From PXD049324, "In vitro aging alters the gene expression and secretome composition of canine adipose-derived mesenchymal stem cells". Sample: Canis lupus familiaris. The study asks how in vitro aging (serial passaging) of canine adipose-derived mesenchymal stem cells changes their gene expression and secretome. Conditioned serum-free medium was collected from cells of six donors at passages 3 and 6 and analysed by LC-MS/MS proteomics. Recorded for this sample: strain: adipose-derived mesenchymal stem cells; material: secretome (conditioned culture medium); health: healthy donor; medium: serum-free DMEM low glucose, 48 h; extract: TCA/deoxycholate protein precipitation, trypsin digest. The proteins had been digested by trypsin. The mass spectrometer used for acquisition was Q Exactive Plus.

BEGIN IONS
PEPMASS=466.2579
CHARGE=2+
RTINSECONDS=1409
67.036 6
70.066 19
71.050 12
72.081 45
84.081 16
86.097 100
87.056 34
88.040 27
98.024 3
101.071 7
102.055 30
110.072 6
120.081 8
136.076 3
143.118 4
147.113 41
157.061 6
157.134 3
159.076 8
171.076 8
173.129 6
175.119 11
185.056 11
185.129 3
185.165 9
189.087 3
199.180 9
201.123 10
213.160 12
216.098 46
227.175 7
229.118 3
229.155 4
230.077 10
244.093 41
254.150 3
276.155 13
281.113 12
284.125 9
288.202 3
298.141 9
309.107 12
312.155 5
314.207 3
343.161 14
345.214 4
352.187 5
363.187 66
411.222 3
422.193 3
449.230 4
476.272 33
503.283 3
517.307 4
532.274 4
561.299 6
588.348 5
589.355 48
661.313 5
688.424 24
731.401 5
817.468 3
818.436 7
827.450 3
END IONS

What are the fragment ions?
[(86.097, "L/I immonium"), (363.187, "y_3"), (589.355, "y_5"), (216.098, "a_2"), (72.081, "V immonium"), (147.113, "y_1"), (244.093, "b_2"), (87.056, "a_1"), (476.272, "y_4"), (102.055, "E immonium"), (688.424, "y_6"), (84.081, "K-17 immonium"), (343.161, "b_3"), (276.155, "y_2"), (213.160, "int VL"), (201.123, "int IS"), (199.180, "int LI-28"), (185.165, "int VL-28"), (227.175, "int LI"), (173.129, "int IS-28"), (817.468, "y_7"), (314.207, "int LIS"), (229.118, "int EV")]

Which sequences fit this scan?
NEVLISEK
Certainty: very strong

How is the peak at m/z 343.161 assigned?
The peak at m/z 343.161 belongs to b_3, i.e. the first 3 residues (NEV), charge 1+.